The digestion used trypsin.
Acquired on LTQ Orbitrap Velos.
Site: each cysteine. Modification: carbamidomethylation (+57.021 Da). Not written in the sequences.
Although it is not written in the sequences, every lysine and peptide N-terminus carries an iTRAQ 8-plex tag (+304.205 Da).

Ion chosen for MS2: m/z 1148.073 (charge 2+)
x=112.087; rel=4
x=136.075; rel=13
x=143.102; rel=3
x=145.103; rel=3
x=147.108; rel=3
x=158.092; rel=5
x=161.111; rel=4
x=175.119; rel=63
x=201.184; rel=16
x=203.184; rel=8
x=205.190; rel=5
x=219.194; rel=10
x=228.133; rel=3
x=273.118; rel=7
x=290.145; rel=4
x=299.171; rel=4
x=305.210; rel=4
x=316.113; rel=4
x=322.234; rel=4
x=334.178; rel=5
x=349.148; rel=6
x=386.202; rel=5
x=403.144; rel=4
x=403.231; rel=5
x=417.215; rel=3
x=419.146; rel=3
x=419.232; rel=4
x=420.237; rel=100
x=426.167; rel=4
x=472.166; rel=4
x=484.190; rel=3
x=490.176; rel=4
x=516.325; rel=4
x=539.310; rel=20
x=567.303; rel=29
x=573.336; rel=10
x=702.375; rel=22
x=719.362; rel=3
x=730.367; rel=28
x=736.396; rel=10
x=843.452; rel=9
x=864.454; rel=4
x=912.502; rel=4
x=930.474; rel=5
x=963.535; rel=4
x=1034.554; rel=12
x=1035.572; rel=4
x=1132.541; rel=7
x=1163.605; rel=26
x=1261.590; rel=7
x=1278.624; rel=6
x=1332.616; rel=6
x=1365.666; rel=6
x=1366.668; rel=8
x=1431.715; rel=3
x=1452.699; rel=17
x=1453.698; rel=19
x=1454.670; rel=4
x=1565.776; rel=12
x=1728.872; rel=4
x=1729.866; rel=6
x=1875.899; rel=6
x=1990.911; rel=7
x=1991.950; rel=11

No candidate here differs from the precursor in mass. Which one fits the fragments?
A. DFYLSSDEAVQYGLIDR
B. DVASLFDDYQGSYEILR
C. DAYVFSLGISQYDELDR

The peptide is DFYLSSDEAVQYGLIDR (A). How many b and y ions match? 24 for A, 3 for B and 5 for C.

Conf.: firm, 99%
What each peak is:
420.237  b1
175.119  y1
567.303  b2
730.367  b3
1163.605  y10
702.375  a3
539.310  a2
1453.698  y13 isotope
1452.699  y13
136.075  Imm-Y
1034.554  y9
1565.776  y14
736.396  y6
573.336  y5
843.452  b4
1366.668  y12 isotope
1261.590  b8
1132.541  b7
273.118  y2-NH3
1875.899  y16
349.148  int QYG
1278.624  y11
1365.666  y12
1332.616  b9
1729.866  y15 isotope
158.092  y1-NH3
403.231  y3
930.474  b5
386.202  y3-NH3
403.144  int SDEA
299.171  int AVQ
864.454  y7
305.210  tag ion
290.145  y2
1728.872  y15
112.087  Imm-R-NH3
316.113  int DEA
963.535  y8
719.362  y6-NH3
1431.715  b10
228.133  int VQ